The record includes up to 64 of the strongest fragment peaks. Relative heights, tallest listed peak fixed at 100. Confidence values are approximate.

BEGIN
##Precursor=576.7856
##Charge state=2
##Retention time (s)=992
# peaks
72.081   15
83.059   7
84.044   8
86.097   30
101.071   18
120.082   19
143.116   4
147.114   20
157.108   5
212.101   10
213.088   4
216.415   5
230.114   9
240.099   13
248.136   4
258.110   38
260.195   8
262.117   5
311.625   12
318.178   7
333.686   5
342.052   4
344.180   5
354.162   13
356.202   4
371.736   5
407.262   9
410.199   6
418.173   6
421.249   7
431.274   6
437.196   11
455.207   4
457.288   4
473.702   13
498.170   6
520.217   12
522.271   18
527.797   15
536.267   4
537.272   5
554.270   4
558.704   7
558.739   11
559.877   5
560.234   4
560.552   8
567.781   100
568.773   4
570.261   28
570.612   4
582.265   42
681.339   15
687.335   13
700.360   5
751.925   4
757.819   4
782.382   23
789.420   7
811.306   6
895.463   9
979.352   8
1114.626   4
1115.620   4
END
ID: QEITVFQC(+57.02)K (0.99)
PTMs: carbamidomethylation on C8 | Elemental formula: C50H81N13O16S | Monoisotopic mass: 1151.5645 Da | Error: -6.8 ppm | Share of listed intensity explained: 54% | Bonds covered: 5 of 8 | Protein match: Glyceraldehyde-3-phosphate dehydrogenase (GAPDHS, A0A3Q2LU41) | Protein positions: 131-139 | Protein's organism: Equus caballus | Precursor neutral mass: 1151.557 Da
Peak assignments: 147.11 = y1, 582.27 = y4, 681.34 = y5, 782.38 = y6, 895.46 = y7, 258.11 = b2, 418.17 = y3-17, 240.10 = b2-18, 354.16 = b3-17, 455.21 = b4-17, 700.36 = b6-18, 101.07 = a1, 230.11 = a2, 567.78 = prec-18^2, 344.18 = internal EIT, 72.08 = immonium V, 84.04 = immonium E-18, 86.10 = immonium L/I, 120.08 = immonium F

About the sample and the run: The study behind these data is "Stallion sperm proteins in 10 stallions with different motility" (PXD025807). Sample: Equus caballus. Experimental condition: material: spermatozoa; method: reversed-phase UHPLC, positive ESI, Q-TOF, auto MS/MS, label-free. The proteins had been digested by trypsin. Acquired with CID fragmentation.